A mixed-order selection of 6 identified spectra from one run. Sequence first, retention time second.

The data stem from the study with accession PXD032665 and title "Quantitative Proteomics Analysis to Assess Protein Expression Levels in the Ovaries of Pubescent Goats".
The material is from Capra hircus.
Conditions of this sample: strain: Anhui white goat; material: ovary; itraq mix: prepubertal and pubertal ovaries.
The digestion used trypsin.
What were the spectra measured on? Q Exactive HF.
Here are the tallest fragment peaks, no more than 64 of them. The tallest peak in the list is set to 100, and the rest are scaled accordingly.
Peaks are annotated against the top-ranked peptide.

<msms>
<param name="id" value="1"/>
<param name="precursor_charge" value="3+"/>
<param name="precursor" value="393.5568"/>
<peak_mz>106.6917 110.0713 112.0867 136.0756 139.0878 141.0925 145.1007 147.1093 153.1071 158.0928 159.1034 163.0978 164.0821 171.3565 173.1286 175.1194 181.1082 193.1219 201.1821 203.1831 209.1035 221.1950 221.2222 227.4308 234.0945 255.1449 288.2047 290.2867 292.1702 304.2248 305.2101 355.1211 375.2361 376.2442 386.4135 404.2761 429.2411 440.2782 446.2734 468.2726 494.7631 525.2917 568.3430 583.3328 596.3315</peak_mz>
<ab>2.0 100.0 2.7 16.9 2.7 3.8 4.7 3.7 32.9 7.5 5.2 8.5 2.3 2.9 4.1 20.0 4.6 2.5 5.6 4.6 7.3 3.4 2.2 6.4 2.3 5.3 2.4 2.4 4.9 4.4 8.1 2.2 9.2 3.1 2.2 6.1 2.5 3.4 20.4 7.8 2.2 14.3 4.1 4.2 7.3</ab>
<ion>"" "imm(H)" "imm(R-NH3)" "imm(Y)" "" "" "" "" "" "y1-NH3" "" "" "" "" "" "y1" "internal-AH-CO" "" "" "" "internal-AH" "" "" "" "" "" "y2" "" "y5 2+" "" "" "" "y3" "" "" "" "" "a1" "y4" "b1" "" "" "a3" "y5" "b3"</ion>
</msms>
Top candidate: [iTRAQ8plex]-YGAHASLR, 0.99
RT (min): 20.9

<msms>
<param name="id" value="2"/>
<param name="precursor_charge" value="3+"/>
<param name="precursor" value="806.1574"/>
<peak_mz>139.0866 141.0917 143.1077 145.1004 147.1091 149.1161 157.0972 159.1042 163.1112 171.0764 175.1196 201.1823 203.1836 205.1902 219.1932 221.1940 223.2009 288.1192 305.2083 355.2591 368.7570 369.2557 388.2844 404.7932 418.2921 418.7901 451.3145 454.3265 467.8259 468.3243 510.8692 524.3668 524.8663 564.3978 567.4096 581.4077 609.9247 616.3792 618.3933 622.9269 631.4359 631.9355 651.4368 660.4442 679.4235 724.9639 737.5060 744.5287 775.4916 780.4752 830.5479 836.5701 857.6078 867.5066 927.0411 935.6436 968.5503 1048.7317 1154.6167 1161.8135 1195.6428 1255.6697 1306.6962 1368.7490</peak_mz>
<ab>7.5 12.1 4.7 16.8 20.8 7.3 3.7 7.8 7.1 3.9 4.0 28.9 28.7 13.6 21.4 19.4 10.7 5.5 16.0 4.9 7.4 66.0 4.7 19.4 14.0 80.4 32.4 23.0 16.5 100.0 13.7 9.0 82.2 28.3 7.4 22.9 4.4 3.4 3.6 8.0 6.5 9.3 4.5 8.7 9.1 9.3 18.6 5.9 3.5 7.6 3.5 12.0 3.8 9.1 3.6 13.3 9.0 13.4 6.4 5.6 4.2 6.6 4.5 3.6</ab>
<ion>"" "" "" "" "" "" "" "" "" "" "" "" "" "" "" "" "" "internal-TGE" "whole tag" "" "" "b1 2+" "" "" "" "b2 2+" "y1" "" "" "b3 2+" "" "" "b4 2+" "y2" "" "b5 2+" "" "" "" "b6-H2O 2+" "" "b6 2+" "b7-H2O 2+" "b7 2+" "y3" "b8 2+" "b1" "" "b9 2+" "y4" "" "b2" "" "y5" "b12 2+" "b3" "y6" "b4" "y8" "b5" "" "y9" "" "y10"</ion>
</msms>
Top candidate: [iTRAQ8plex]-K[iTRAQ8plex]VVLLTGETSTDLK[iTRAQ8plex], 0.99
RT (min): 41.8

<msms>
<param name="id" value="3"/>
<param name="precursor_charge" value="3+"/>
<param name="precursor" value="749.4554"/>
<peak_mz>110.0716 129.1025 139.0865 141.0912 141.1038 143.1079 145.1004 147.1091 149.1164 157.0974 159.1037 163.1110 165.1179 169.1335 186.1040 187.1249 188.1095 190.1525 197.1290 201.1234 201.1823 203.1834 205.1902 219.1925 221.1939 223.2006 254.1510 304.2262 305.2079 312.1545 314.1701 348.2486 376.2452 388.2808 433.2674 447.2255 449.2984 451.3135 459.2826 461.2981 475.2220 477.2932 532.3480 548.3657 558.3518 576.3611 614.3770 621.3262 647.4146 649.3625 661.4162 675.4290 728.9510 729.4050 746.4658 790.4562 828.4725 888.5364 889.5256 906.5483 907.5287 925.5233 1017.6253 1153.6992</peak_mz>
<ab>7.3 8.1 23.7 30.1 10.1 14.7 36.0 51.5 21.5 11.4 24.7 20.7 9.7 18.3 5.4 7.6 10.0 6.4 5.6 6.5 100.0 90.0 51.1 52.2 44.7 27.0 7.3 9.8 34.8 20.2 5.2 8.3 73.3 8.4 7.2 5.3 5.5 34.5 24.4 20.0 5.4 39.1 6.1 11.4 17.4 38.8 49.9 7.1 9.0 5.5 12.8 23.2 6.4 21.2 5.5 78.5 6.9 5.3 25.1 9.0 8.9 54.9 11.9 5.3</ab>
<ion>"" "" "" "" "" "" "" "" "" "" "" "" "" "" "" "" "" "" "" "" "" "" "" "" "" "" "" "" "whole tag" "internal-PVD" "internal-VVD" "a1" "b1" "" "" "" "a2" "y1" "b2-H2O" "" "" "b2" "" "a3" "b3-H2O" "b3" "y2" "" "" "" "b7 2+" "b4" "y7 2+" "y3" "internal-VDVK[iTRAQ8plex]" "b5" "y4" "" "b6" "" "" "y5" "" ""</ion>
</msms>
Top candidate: [iTRAQ8plex]-ATVVDVK[iTRAQ8plex]PVDYK[iTRAQ8plex], 0.99
RT (min): 37.3

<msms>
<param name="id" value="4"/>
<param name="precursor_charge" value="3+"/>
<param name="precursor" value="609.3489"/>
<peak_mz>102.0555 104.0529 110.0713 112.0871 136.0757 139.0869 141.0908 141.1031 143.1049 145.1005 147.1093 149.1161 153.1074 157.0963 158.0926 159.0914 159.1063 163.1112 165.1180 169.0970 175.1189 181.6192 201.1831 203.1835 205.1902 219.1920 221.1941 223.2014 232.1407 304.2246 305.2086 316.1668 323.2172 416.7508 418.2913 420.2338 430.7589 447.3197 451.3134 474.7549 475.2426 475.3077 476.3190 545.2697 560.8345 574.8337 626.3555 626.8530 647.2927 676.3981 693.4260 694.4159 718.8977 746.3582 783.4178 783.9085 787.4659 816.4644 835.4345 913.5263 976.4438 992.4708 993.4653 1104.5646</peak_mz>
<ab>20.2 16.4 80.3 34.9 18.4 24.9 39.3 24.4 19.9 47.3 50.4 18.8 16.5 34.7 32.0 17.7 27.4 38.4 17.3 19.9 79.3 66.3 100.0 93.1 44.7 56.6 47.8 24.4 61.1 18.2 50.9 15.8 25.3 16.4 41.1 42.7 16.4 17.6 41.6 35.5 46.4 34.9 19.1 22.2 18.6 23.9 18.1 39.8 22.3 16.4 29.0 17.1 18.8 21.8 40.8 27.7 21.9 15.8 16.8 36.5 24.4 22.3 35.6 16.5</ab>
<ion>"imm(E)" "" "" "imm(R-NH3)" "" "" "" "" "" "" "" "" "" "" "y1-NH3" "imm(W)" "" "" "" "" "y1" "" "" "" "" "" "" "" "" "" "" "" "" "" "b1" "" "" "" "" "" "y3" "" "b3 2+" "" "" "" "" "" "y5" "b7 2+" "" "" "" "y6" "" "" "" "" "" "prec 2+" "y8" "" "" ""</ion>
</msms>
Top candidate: [iTRAQ8plex]-IK[iTRAQ8plex]TEVGDNWR, 0.99
RT (min): 34.5

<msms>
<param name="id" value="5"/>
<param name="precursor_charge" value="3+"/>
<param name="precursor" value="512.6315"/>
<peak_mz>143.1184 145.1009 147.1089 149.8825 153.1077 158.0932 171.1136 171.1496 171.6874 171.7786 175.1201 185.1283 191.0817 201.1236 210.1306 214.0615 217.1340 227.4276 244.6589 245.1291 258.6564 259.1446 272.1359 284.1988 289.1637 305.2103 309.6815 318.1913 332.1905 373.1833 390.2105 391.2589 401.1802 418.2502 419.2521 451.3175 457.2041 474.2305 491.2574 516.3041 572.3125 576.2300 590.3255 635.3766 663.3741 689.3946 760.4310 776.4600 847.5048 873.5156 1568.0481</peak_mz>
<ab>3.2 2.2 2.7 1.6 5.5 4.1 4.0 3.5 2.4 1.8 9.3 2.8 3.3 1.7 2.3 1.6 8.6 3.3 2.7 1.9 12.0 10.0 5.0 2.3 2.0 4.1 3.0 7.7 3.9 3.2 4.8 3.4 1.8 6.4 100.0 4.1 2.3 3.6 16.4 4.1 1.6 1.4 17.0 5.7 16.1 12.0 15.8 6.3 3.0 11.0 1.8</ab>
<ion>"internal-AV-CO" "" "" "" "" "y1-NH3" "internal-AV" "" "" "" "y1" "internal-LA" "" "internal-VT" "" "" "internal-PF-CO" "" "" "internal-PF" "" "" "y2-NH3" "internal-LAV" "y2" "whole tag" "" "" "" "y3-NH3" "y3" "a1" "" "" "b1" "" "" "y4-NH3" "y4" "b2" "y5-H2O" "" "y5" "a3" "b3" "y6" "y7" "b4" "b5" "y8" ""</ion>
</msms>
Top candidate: [iTRAQ8plex]-NPFLAVVTTNR, 0.99
RT (min): 49.3

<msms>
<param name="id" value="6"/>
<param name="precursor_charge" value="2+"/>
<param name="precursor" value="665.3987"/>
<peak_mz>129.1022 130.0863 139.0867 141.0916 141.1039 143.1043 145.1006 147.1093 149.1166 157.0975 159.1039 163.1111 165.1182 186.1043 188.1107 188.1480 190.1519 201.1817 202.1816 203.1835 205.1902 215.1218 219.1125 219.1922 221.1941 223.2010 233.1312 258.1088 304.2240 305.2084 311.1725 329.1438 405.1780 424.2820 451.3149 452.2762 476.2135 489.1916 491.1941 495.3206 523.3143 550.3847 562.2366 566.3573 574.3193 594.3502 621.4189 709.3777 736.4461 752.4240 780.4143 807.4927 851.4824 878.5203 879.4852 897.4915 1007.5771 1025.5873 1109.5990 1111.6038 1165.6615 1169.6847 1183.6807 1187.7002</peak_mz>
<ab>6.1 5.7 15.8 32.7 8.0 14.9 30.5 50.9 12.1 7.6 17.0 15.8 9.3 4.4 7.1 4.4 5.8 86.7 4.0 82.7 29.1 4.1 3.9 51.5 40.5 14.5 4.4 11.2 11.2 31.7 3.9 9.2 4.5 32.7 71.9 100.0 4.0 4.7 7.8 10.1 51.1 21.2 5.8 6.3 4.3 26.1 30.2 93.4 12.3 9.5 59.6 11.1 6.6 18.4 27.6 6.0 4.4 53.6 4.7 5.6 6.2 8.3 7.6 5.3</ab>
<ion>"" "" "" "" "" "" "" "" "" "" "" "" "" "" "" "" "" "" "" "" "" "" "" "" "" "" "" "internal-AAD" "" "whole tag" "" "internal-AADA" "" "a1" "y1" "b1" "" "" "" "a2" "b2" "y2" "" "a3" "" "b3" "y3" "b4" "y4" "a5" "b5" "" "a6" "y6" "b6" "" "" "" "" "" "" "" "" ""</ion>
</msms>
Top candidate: [iTRAQ8plex]-FAADAVK[iTRAQ8plex], 0.99
RT (min): 33.5